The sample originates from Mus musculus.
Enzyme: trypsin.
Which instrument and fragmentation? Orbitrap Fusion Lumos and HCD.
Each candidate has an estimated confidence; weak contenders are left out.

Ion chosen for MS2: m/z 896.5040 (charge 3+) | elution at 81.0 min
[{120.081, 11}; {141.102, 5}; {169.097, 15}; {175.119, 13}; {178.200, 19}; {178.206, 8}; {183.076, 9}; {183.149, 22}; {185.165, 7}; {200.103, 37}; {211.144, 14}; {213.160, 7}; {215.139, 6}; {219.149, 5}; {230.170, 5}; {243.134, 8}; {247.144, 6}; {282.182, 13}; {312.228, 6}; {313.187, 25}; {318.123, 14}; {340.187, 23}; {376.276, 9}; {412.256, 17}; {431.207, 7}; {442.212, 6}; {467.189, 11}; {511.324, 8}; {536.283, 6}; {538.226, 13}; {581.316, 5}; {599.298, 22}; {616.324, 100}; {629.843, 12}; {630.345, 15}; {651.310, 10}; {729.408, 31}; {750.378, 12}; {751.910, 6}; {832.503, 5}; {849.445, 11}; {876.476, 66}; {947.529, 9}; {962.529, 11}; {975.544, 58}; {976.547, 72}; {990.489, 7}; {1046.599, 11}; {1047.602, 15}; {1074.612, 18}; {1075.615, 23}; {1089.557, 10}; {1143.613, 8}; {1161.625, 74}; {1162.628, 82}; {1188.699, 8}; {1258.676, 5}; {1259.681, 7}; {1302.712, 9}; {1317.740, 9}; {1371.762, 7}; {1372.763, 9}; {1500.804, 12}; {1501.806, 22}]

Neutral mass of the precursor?
The value is 2686.490 Da, the product of (m/z − 1.00728) and 3.

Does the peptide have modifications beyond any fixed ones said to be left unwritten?
Reportable modification: yes; carbamidomethylation on C23.

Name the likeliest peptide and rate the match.
1. AQLVVIAHDVDPIELVVFLPALC(cam)R (99%)

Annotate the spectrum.
120.081 imm(F)
141.102 internal-PA-CO
169.097 internal-PA
175.119 y1
183.076 b2-NH3
183.149 internal-PI-CO
185.165 internal-LV-CO
200.103 b2
211.144 internal-PI
213.160 internal-LV
215.139 internal-IE-CO
219.149 internal-VF-CO
243.134 internal-IE
247.144 internal-VF
282.182 internal-LPA
312.228 internal-LVV
313.187 b3
318.123 y2-NH3
340.187 internal-PIE
412.256 b4
431.207 y3-NH3
442.212 internal-PALC(cam)
467.189 internal-HDVD
511.324 b5
581.316 b11²⁺
599.298 y5-NH3
616.324 y5
629.843 b12²⁺
630.345 b12²⁺ M+1
729.408 y6
832.503 b8
876.476 y7
947.529 b9
975.544 y8
976.547 y8 M+1
1046.599 b10
1047.602 b10 M+1
1074.612 y9
1075.615 y9 M+1
1143.613 b11-H2O
1161.625 b11
1162.628 b11 M+1
1258.676 b12
1259.681 b12 M+1
1371.762 b13
1372.763 b13 M+1
1500.804 b14

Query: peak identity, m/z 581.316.
That peak, m/z 581.316, is b11²⁺: the first 11 residues (AQLVVIAHDVD), charge 2+.

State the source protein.
Large ribosomal subunit protein eL8 (Rpl7a, P12970), residues 152 to 175.

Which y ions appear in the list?
y1, y5, y6, y7, y8 and y9.

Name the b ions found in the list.
b2, b3, b4, b5, b8, b9, b10, b11, b12, b13 and b14.